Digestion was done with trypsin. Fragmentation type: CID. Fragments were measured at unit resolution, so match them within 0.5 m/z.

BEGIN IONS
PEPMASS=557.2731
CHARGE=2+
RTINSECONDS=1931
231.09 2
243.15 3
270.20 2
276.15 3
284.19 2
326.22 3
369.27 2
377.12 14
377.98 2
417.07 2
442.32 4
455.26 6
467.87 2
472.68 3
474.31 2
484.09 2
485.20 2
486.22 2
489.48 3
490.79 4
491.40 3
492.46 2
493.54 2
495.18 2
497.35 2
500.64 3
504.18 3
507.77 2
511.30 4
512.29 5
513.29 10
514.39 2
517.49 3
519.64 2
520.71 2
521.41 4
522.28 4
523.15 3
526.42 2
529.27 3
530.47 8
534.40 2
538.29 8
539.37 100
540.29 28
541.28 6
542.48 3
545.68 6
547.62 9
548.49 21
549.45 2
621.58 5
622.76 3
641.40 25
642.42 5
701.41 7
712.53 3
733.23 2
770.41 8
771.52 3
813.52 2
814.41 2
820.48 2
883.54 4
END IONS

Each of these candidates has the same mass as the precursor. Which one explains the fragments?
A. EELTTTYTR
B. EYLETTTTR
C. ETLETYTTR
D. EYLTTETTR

C
In terms of matched b and y ions, the counts are 5 for A, 3 for B, 10 for C and 3 for D.

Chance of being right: 99%
What each peak is:
y4: 540.29
y5: 641.40
parent-H2O 2+: 548.49
y3: 377.12
y6: 770.41
y4 iso1: 541.28
b4-H2O: 455.26
y5 iso1: 642.42
y7: 883.54
y6 iso1: 771.52
b3-H2O: 326.22
y2: 276.15
b7-H2O: 820.48
b2: 231.09
y3 iso1: 377.98